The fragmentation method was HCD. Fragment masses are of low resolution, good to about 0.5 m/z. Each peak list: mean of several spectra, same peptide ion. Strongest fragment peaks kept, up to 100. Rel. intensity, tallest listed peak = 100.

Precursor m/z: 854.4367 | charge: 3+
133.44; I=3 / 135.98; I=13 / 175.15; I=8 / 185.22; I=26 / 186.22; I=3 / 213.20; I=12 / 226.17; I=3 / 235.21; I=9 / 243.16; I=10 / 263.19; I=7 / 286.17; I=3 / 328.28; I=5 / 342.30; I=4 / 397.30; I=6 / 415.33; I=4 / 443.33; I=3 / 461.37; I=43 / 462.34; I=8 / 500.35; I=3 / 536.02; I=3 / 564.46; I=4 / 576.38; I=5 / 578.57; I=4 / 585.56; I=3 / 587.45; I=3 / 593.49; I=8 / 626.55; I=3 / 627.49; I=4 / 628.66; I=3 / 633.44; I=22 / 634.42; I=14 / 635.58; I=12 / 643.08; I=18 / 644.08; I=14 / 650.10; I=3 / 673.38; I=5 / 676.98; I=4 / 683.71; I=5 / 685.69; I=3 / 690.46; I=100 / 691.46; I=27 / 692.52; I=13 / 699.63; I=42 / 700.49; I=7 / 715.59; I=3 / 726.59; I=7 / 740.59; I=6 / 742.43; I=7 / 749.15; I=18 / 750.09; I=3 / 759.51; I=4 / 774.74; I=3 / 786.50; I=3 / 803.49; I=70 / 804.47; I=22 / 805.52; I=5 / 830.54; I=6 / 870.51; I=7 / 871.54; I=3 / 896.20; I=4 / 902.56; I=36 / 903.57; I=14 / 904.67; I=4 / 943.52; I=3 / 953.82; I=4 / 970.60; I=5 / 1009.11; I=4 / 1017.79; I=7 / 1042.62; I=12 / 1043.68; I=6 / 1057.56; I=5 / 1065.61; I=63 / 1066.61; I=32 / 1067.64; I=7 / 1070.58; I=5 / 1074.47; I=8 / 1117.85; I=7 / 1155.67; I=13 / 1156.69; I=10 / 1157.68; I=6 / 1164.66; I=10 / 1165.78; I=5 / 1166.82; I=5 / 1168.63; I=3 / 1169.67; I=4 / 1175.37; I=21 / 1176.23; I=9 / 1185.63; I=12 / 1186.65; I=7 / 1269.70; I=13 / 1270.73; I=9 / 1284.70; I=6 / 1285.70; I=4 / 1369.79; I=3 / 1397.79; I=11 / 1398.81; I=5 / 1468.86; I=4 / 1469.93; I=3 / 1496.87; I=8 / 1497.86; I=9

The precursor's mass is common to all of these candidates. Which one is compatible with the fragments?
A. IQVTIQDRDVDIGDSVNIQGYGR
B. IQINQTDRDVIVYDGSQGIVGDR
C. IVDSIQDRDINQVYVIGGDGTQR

Option: C; peptide: IVDSIQDRDINQVYVIGGDGTQR.

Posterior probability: 99%
Interpreted peaks:
| m/z | ion |
|---|---|
| 175.15 | y1 |
| 461.37 | y4 |
| 576.38 | y5 |
| 633.44 | y6 |
| 690.46 | y7 |
| 803.49 | y8 |
| 902.56 | y9 |
| 1065.61 | y10 |
| 1164.66 | y11 |
| 896.20 | y16 2+ |
| 1017.79 | y18 2+ |
| 1074.47 | y19 2+ |
| 1117.85 | y20 2+ |
| 1175.37 | y21 2+ |
| 213.20 | b2 |
| 328.28 | b3 |
| 415.33 | b4 |
| 1042.62 | b9 |
| 1155.67 | b10 |
| 1269.70 | b11 |
| 1397.79 | b12 |
| 699.63 | b12 2+ |
| 1496.87 | b13 |
| 749.15 | b13 2+ |
| 830.54 | b14 2+ |
| 443.33 | y4-H2O |
| 673.38 | y7-NH3 |
| 786.50 | y8-NH3 |
| 397.30 | b4-H2O |
| 185.22 | a2 |
| 500.35 | a5 |
| 462.34 | y4 13C |
| 691.46 | y7 13C |
| 804.47 | y8 13C |
| 903.57 | y9 13C |
| 1043.68 | b9 13C |
| 1066.61 | y10 13C |
| 1156.69 | b10 13C |
| 1165.78 | y11 13C |
| 1270.73 | b11 13C |
| 1398.81 | b12 13C |
| 1497.86 | b13 13C |